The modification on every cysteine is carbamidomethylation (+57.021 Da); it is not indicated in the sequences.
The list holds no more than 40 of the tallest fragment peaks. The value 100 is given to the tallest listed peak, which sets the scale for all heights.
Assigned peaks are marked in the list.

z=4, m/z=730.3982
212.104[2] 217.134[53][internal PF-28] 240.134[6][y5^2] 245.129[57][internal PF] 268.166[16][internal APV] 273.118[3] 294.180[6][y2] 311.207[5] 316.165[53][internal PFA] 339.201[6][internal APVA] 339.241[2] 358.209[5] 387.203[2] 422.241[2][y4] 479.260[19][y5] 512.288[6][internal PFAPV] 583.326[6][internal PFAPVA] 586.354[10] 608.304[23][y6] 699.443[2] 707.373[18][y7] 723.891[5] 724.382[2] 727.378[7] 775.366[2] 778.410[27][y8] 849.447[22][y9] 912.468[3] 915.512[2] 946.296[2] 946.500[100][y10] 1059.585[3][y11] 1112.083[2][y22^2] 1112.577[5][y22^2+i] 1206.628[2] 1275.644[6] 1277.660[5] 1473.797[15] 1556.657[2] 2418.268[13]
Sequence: ALPFAPVASGFSEIKKSEIPAAVEGGAFK
Estimated confidence: fairly high, 90%
Error: +1.6 ppm; Explained intensity: 82%; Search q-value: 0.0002; From protein: 60S ribosomal protein L13 (BJF96_g9689, A0A2J8E699); Location: 155-183; Observed mass: 2917.564 Da; Order not shown by the fragments: A1-V7, A8-E18, G26-A27, F28-K29

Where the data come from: The material is from Verticillium dahliae JR2. Experimental condition: strain: JR2; material: mycelium; medium: potato dextrose medium; time: 5 days growth; extract: GFP-Trap pull-down eluate. Digestion enzyme: trypsin. The experiment used Q Exactive HF as its mass spectrometer. These are deconvoluted peaks, so an ion of higher charge, the precursor included, can appear at its 1+ m/z.